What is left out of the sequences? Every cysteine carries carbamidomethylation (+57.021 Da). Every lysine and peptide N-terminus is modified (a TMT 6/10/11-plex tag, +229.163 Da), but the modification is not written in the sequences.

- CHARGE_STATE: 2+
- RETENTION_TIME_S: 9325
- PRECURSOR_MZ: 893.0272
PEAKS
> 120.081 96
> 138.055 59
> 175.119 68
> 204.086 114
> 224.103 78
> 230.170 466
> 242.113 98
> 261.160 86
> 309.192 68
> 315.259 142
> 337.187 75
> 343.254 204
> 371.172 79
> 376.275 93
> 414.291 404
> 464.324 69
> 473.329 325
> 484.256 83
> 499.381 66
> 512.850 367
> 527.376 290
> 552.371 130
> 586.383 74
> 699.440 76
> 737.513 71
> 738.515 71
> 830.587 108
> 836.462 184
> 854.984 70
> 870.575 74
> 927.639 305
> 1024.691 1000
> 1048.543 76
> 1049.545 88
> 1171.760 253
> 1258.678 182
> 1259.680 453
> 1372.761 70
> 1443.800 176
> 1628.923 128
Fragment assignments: 175.119 y1, 836.462 y7, 1048.543 y9, 1258.678 y11, 343.254 b1, 414.291 b2, 527.376 b3, 737.513 b5, 315.259 a1, 499.381 a3, 120.081 imm(F), 230.170 whole tag, 1049.545 y9 13C
Proposed peptides:
1. IALPLPN[Deamidated]FSSLNLR - likely, 80%

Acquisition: The sample material stems from Felis catus. Experimental condition: material: kidney medulla. The proteins underwent trypsin digestion. Instrument: Orbitrap Fusion Lumos.